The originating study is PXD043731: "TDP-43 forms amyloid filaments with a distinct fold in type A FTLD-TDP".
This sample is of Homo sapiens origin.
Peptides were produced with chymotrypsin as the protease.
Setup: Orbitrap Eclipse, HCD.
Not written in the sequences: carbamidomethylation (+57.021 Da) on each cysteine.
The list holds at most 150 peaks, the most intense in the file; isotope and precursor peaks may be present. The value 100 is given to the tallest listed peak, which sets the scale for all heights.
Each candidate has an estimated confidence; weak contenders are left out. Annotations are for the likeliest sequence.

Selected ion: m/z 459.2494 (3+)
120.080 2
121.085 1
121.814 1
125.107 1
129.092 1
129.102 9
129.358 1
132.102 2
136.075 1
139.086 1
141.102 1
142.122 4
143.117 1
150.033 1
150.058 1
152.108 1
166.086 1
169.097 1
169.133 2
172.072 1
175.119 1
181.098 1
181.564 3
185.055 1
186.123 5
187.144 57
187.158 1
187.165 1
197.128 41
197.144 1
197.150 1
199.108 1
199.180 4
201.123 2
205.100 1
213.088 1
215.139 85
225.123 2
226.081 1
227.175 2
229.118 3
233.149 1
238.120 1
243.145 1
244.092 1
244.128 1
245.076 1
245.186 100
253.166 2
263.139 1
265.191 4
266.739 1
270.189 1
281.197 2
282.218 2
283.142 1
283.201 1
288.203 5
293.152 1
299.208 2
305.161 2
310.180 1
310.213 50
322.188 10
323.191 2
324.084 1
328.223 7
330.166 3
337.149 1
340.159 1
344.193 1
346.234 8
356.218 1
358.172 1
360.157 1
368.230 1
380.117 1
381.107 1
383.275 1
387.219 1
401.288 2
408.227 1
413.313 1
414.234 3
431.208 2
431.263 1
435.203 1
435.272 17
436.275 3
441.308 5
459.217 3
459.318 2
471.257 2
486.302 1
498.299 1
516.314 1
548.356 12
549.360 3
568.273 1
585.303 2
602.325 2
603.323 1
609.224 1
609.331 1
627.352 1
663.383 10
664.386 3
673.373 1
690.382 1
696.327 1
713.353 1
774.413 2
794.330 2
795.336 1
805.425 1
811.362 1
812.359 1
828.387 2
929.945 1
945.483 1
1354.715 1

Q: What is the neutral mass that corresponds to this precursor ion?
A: Neutral mass = 3 × (m/z − 1.00728) = 1374.726 Da.

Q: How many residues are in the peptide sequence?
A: The peptide has 12 residues.

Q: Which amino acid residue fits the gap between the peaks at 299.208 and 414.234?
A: For a gap of 115.026, the match is aspartate (D), with residue mass 115.027.

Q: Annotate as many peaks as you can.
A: 435.27 = y3+, 548.36 = y4+, 663.38 = y5+, 322.19 = y2+, 186.12 = b2+, 664.39 = y5+ 13C, 436.28 = y3+ 13C, 414.23 = b4+, 549.36 = y4+ 13C, 305.16 = y2-NH3+, 281.20 = b3-H2O+, 471.26 = b5+, 120.08 = immonium F, 323.19 = y2+ 13C, 774.41 = y6-NH3+, 299.21 = b3+, 828.39 = b8+, 585.30 = b6+, 568.27 = b6-NH3+, 166.09 = y1+, 696.33 = b7-NH3+, 811.36 = b8-NH3+, 812.36 = b8-NH3+ 13C, 293.15 = b6++, 387.22 = y6-H2O++, 713.35 = b7+, 945.48 = y8-NH3+, 141.10 = b3-H2O++, 169.10 = b2-NH3+, 199.11 = b4-NH3++, 121.09 = immonium F 13C

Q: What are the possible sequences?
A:
1. GKLDGNQDLIRF: secure, 99%

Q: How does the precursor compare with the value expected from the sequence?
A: The deviation from the calculated m/z of 459.2491 is +0.6 ppm.

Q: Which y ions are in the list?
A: y1, y2, y3, y4 and y5.

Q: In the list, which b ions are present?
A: b2, b3, b4, b5, b6, b7 and b8.